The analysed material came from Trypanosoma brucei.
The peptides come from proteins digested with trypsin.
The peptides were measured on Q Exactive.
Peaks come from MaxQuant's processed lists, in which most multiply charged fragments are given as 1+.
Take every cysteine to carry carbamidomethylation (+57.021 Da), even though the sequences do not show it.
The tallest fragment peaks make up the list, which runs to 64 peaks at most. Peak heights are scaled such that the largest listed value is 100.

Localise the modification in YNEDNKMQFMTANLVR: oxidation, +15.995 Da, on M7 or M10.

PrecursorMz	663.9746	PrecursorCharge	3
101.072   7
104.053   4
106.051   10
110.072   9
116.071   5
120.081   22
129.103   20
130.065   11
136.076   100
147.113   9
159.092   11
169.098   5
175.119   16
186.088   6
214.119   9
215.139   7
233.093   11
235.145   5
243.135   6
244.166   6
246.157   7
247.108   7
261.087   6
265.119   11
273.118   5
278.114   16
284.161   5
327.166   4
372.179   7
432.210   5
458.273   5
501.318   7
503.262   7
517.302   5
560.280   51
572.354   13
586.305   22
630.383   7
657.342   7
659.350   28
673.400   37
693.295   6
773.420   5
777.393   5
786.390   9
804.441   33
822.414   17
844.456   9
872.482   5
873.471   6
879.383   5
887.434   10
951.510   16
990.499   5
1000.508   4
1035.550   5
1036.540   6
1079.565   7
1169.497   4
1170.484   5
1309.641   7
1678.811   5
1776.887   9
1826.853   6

The site turns out to be M7: YNEDNKM[+15.9949]QFMTANLVR. y7 at 804.441, y8 at 951.510 and y9 at 1079.565 can be explained by M7 but not by M10.

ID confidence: 99%
Peak assignments:
y1: 175.119
y4: 501.318
y5: 572.354
y6: 673.400
y7: 804.441
y8: 951.510
y9: 1079.565
y15: 1826.853
b2: 278.114
b2-NH3: 261.087
immonium Q: 101.072
immonium M: 104.053
immonium F: 120.081
immonium Y: 136.076